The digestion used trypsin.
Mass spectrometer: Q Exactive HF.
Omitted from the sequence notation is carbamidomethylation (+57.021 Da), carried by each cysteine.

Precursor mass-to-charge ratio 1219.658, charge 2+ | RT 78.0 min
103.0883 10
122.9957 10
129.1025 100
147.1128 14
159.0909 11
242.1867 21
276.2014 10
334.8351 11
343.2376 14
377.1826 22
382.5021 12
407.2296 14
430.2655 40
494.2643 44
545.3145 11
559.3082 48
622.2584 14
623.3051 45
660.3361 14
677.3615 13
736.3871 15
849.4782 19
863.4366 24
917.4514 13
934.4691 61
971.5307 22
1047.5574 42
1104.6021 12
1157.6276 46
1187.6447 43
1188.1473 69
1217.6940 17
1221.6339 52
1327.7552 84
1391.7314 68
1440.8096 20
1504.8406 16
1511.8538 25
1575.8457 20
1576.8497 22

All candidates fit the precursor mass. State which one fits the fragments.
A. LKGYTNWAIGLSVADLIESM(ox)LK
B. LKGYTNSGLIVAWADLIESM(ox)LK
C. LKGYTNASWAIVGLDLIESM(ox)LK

Selected: A, LKGYTNWAIGLSVADLIESM(ox)LK. Matched b and y ions per candidate: 16 for A, 11 for B and 8 for C.

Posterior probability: 0.99
Matched peaks: 129.1025 y1-H2O; 147.1128 y1; 159.0909 Imm-W; 242.1867 b2; 407.2296 y3; 430.2655 y4-CH4SO; 494.2643 y4; 545.3145 b5-H2O; 559.3082 y5-CH4SO; 623.3051 y5; 660.3361 b6-NH3; 677.3615 b6; 736.3871 y6; 849.4782 y7; 863.4366 b7; 917.4514 b8-NH3; 934.4691 b8; 971.5307 y9-CH4SO; 1047.5574 b9; 1104.6021 b10; 1187.6447 parent-CH4SO(2+); 1188.1473 parent-CH4SO(2+) 13C; 1221.6339 y11; 1391.7314 y13; 1504.8406 y14; 1511.8538 y15-CH4SO; 1575.8457 y15; 1576.8497 y15 13C